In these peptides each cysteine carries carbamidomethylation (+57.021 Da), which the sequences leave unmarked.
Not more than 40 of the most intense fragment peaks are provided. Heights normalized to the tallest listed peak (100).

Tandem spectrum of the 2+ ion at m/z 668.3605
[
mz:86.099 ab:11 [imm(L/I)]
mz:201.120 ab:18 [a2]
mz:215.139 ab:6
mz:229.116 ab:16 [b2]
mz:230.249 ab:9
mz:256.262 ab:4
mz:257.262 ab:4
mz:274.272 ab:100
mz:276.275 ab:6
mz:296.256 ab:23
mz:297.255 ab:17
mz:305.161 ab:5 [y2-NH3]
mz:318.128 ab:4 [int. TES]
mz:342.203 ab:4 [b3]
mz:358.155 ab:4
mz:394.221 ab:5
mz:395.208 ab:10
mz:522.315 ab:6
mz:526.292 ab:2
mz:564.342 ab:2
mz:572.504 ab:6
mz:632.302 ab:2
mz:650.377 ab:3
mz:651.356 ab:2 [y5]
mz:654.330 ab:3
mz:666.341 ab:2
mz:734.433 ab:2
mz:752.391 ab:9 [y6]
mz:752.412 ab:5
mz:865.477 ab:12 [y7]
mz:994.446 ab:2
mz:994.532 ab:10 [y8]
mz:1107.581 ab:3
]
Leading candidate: DLIELTESLFR
Assignment confidence: 0.99
Competing matches: none
Modified residues: none
Chemical formula: C60H98N14O20
Theoretical neutral mass: 1334.7082 Da
Bonds covered: 5 of 10
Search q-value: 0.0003

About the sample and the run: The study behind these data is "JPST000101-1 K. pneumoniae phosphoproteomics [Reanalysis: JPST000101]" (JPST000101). Origin (species): Klebsiella pneumoniae. The sample: extract: phosphopeptide enrichment. Protease: trypsin. Instrument for these spectra: TripleTOF 5600.